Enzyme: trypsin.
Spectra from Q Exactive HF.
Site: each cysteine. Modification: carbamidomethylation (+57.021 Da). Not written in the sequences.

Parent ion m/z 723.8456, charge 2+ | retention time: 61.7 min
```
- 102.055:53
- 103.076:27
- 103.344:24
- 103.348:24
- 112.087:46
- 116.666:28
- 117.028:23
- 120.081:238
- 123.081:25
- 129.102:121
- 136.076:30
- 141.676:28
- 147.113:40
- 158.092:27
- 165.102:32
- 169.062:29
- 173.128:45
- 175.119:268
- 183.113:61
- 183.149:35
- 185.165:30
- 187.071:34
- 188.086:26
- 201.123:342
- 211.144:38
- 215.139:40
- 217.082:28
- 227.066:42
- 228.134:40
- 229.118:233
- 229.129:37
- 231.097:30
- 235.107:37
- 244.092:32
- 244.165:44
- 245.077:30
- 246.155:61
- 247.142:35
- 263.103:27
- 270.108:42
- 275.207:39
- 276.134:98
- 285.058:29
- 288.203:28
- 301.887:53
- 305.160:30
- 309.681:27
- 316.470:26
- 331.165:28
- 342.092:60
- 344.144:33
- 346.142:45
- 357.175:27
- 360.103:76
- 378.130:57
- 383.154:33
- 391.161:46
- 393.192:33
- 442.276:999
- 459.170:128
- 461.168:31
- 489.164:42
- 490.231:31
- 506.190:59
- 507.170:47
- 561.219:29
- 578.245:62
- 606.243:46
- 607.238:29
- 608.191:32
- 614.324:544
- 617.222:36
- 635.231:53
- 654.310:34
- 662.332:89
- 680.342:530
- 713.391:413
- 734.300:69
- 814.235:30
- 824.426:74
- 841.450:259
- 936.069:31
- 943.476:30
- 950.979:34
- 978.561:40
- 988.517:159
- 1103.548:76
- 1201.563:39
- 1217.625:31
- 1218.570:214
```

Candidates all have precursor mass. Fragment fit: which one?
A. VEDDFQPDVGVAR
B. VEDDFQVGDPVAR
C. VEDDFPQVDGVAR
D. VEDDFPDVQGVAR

Option B.

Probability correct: 99%
Fragment annotation:
  102.055 Imm-E
  112.087 Imm-R-NH3
  120.081 Imm-F
  158.092 y(1)-NH3
  175.119 y(1)
  201.123 a(2)
  217.082 ED-CO internal
  227.066 ED-H2O internal
  228.134 QV internal
  229.118 b(2)
  229.129 y(2)-NH3
  235.107 DF-CO internal
  245.077 ED internal
  246.155 y(2)
  263.103 DF internal
  270.108 GDP internal
  276.134 FQ internal
  342.092 EDD-H2O internal
  344.144 b(3)
  360.103 EDD internal
  378.130 DDF internal
  391.161 DFQ internal
  442.276 y(4)
  459.170 b(4)
  490.231 DFQV internal
  506.190 DDFQ internal
  507.170 EDDF internal
  578.245 a(5)
  606.243 b(5)
  614.324 y(6)
  713.391 y(7)
  734.300 b(6)
  824.426 y(8)-NH3
  841.450 y(8)
  988.517 y(9)
  1103.548 y(10)
  1218.570 y(11)